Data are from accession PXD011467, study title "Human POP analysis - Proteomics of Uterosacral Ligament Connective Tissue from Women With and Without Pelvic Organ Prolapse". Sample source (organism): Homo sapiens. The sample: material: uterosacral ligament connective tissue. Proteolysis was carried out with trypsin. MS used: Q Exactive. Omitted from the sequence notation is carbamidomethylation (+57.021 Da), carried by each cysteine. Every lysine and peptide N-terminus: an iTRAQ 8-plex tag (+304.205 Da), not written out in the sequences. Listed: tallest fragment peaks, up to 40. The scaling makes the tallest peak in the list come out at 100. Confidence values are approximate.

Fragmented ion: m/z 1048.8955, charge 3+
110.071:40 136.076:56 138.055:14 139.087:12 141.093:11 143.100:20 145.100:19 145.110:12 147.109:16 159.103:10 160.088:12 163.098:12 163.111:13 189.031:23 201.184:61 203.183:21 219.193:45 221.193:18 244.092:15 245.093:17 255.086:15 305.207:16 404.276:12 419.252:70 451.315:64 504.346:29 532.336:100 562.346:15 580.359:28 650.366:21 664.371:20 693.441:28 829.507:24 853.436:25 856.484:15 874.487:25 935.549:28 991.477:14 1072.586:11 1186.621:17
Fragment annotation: 451.315 y1, 580.359 y2, 693.441 y3, 935.549 y5, 419.252 b1, 532.336 b2, 829.507 b5, 1072.586 b7, 1186.621 b8, 562.346 y2-H2O, 504.346 a2, 244.092 internal NE, 136.076 Y immonium
Ranking: {"NIPTVNENLENYYLEVNQLEK": "90%"}
PTMs: only the fixed ones
Formula: C126[13C]14H222N34[15N]2O45
Monoisotopic mass: 3143.6600 Da
Precursor error: +1.5 ppm
Matched intensity: 47%
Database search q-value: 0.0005
Protein match: Lumican (LUM, P51884)
Position in protein: 268-288
Organism: Homo sapiens
Neutral mass: 3143.665 Da
Stretches of unproven order: P3-V5, N6-E7, L9-V16, N17-Q18